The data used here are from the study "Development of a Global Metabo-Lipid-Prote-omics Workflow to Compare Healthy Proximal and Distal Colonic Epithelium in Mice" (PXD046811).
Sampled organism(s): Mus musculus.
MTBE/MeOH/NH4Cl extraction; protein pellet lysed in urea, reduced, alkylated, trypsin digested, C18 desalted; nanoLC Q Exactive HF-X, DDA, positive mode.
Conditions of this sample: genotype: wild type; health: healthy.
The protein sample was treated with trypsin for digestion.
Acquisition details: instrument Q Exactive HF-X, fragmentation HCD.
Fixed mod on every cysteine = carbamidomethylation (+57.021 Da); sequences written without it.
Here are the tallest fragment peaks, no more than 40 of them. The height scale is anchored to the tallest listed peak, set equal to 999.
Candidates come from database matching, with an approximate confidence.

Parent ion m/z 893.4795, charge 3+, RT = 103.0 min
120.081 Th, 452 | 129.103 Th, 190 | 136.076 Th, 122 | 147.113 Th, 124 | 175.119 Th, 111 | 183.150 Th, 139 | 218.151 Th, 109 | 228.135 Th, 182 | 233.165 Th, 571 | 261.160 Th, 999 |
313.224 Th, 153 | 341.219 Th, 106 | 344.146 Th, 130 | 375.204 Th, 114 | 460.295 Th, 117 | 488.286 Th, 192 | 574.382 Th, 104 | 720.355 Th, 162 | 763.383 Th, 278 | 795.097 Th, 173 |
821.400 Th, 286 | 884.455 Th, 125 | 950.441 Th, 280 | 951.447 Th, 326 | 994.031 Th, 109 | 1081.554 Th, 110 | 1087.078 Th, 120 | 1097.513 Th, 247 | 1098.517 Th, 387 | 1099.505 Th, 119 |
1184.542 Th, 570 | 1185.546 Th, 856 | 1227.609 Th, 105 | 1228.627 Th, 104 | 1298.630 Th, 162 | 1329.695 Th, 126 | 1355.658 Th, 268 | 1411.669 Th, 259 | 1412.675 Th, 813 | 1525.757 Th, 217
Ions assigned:
y1	147.113
y2	218.151
y17²⁺	994.031
y18²⁺	1087.078
y20³⁺	795.097
y1-H2O	129.103
y3-H2O	313.224
b4-H2O	375.204
b5-H2O	488.286
Y immonium	136.076
Top candidate: [-17.0265]-QLAPIWDKLGETYKDHENIIIAK, probability 0.60